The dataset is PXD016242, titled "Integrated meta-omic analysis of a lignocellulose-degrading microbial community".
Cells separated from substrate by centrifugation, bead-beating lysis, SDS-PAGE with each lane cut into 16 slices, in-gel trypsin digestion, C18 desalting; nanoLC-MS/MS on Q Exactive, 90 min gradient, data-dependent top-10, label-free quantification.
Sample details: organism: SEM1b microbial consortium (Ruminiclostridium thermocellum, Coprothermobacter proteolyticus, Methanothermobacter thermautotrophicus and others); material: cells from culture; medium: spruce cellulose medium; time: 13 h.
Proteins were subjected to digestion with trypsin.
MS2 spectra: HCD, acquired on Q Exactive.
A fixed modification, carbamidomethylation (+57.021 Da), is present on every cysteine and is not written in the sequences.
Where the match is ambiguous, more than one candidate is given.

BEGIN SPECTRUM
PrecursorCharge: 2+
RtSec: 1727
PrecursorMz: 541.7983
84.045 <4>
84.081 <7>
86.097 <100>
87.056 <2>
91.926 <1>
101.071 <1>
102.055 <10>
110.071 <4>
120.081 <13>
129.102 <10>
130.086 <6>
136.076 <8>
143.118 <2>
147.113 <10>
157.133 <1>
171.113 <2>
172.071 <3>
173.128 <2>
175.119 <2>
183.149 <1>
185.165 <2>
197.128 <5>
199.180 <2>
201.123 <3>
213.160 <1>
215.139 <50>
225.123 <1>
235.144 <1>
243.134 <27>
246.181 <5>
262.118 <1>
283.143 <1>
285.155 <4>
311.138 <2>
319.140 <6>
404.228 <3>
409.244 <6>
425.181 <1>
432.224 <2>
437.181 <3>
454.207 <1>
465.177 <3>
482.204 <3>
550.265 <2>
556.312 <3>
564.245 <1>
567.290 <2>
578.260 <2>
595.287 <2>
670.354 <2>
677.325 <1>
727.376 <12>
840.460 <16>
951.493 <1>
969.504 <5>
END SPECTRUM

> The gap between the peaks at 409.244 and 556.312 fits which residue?
The interval measures 147.068 and matches phenylalanine (F), residue mass 147.068.

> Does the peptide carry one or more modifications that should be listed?
None to report.

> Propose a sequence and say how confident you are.
LELGNFYVK (0.99)

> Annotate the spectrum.
84.045 is imm. E-H2O; 84.081 is imm. K-NH3; 86.097 is imm. L/I; 87.056 is imm. N; 102.055 is imm. E; 120.081 is imm. F; 129.102 is y1-H2O; 130.086 is y1-NH3; 136.076 is imm. Y; 143.118 is int(LG-CO); 147.113 is y1; 171.113 is int(LG); 172.071 is int(GN); 215.139 is a2; 225.123 is b2-H2O; 243.134 is b2; 246.181 is y2; 262.118 is int(NF); 283.143 is int(FY-CO); 285.155 is int(LGN); 311.138 is int(FY); 319.140 is int(GNF); 409.244 is y3; 425.181 is int(NFY); 432.224 is int(LGNF); 482.204 is int(GNFY); 556.312 is y4; 670.354 is y5; 727.376 is y6; 840.460 is y7; 951.493 is y8-H2O; 969.504 is y8

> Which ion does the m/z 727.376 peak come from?
What appears at m/z 727.376 is y6, namely the last 6 residues (GNFYVK), charge 1+.

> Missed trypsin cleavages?
Zero.

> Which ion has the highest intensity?
Ion: imm. L/I. m/z: 86.097. Corresponds to the immonium ion of leucine or isoleucine.